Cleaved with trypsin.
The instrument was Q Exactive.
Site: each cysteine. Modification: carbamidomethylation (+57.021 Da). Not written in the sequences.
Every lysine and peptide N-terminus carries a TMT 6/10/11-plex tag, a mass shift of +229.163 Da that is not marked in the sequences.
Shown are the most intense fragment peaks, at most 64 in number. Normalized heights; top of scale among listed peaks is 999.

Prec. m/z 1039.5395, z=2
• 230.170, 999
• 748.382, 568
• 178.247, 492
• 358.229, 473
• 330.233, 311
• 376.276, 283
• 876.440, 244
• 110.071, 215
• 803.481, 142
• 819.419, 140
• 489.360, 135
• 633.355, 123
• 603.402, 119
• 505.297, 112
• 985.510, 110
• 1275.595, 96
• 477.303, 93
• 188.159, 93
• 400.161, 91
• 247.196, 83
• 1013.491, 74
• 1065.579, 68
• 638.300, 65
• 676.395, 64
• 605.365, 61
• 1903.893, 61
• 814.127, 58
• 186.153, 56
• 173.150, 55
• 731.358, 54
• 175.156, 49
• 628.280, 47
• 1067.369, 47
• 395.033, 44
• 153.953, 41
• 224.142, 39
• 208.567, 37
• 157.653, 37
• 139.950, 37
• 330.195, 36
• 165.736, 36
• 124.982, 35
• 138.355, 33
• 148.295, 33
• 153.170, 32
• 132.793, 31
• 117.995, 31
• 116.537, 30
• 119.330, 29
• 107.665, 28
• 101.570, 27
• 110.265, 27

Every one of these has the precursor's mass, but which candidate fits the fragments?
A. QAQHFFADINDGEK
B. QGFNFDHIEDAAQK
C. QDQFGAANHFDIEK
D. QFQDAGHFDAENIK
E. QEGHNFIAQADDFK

Answer: D

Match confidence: 99%
Peak labels: 376.276 y1 | 489.360 y2 | 603.402 y3 | 803.481 y5 | 1065.579 y7 | 358.229 b1 | 505.297 b2 | 633.355 b3 | 748.382 b4 | 819.419 b5 | 876.440 b6 | 1013.491 b7 | 1275.595 b9 | 638.300 b9²⁺ | 731.358 b4-NH3 | 330.233 a1 | 477.303 a2 | 605.365 a3 | 985.510 a7 | 400.161 HFD internal | 110.071 immonium H | 230.170 intact tag